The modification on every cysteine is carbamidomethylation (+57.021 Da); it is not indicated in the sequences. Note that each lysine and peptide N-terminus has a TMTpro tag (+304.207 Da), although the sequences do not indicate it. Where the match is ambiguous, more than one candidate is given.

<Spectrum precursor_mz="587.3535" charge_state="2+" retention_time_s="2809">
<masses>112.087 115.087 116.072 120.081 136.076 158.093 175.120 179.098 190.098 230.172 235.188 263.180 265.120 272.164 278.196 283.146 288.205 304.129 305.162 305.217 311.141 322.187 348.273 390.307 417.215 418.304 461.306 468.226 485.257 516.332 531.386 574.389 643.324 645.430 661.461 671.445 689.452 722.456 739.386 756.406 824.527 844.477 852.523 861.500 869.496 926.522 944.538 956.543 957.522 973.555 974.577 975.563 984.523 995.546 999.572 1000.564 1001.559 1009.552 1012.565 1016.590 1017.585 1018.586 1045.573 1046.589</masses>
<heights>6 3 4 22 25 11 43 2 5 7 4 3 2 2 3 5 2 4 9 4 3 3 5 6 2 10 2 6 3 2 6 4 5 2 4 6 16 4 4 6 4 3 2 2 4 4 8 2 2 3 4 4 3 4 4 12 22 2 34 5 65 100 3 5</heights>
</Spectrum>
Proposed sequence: LLGTYFR, probability 0.90
PTMs: only the fixed ones
Mass error: +3.9 ppm
Cleavages seen: 5 of 6
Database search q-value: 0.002
Protein match: Dedicator of cytokinesis protein 9 (Dock9, Q8BIK4)
Residues: 1764-1770
Precursor neutral mass: 1172.692 Da
Order not shown by the fragments: G3-T4
Assignments:
112.087 immonium R-NH3
120.081 immonium F
136.076 immonium Y
158.093 y_1-NH3
175.120 y_1
272.164 internal LGT
305.162 y_2-NH3
305.217 tag ion
322.187 y_2
390.307 a_1
418.304 b_1
468.226 y_3-NH3
485.257 y_3
531.386 b_2
643.324 y_5
661.461 a_4
671.445 b_4-H2O
689.452 b_4
739.386 y_6-NH3
756.406 y_6
824.527 a_5
852.523 b_5
999.572 b_6

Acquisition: The sample was taken from Mus musculus. Recorded for this sample: material: medial prefrontal cortex. Digested with trypsin. Instrument: Orbitrap Fusion Lumos.